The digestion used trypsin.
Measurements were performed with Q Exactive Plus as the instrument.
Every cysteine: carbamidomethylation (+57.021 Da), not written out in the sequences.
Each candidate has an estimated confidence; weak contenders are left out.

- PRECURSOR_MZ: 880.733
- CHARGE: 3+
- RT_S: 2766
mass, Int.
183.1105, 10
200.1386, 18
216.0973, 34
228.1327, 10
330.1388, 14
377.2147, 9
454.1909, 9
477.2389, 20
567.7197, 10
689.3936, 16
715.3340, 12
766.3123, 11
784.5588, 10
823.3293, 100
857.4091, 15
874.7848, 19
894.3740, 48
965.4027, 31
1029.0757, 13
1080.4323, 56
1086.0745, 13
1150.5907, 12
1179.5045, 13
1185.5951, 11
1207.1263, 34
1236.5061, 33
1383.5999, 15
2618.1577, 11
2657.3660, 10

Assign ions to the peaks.
200.1386: NL-CO internal
216.0973: b2
228.1327: NL internal
330.1388: b3
377.2147: y3
766.3123: y6
823.3293: y7
857.4091: b8
894.3740: y8
965.4027: y9
1080.4323: y10
1179.5045: y11
1236.5061: y12
1383.5999: y13

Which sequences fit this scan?
SQNLSPTELDTAFGVDAAGNCDTTR
Confidence: 0.99

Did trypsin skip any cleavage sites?
Zero.

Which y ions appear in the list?
y3, y6, y7, y8, y9, y10, y11, y12 and y13.

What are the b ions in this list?
b2, b3 and b8.